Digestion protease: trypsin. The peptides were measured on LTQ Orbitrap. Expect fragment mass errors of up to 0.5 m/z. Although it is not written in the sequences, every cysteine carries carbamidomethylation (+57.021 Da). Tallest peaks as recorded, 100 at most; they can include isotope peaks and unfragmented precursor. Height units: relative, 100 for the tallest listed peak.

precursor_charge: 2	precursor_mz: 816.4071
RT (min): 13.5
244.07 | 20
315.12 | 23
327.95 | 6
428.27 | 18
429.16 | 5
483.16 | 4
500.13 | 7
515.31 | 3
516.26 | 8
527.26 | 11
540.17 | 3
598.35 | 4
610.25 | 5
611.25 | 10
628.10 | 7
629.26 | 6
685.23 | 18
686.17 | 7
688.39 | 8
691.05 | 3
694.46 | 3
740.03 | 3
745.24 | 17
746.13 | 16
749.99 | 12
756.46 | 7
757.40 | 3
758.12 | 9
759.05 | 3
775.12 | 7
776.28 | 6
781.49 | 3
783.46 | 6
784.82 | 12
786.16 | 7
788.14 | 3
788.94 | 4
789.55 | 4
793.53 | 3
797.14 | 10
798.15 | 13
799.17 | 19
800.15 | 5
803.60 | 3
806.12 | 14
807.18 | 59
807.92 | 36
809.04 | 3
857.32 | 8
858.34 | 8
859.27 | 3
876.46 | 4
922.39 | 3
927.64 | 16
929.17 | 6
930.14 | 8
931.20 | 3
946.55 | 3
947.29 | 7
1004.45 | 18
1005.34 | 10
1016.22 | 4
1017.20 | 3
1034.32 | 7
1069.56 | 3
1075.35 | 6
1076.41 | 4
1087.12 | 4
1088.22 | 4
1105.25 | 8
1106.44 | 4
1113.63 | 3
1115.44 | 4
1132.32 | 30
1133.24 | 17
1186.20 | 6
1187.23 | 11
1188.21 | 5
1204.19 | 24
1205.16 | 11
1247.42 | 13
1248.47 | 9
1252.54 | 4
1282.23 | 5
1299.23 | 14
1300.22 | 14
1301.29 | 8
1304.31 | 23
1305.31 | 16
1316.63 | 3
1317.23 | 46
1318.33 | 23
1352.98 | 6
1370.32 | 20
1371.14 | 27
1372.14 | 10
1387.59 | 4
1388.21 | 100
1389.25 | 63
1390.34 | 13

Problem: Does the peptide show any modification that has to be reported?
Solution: Yes, the peptide has oxidation on M9.

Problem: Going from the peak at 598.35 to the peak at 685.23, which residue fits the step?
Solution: Gap of 86.88 observed, consistent with residue mass 87.03 for serine (S).

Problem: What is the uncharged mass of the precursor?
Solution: The neutral mass is 1630.800 Da, from (m/z − 1.00728) × 2.

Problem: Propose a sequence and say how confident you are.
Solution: AANAGDGAM(+15.99)TASAVLAPK (confidence 0.99)

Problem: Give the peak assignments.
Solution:
b16	1388.21
b16 M+1	1389.25
precursor-H2O 2+	807.18
b15	1317.23
y12	1132.32
b14	1204.19
y14	1304.31
y3	315.12
b15 M+1	1318.33
y2	244.07
b16-H2O	1370.32
y10	1004.45
y4	428.27
y7	685.23
y16 2+	745.24
y12 M+1	1133.24
y14 M+1	1305.31
b15-NH3	1300.22
y13	1247.42
y5	527.26
b14 M+1	1205.16
b14-NH3	1187.23
y10 M+1	1005.34
b9-NH3	758.12
y13 M+1	1248.47
y15 2+	688.39
y9	857.32
b11-NH3	930.14
b13	1105.25
b15-NH3 M+1	1301.29
y7 M+1	686.17
b8	628.10
b9	775.12
b11	947.29
b12	1034.32
b6	500.13
y11	1075.35
b14-H2O	1186.20
b11-H2O	929.17
b4	327.95
b14-NH3 M+1	1188.21
y11 M+1	1076.41
y12-NH3	1115.44
b13-NH3	1088.22
y6	598.35
b13-H2O	1087.12
b13 M+1	1106.44
b12-H2O	1016.22
b9-NH3 M+1	759.05
b11-NH3 M+1	931.20

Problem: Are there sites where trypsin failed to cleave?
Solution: The peptide contains none.

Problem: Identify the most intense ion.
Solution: m/z 1388.21 represents b16, namely the first 16 residues (AANAGDGAMTASAVLA), charge 1+.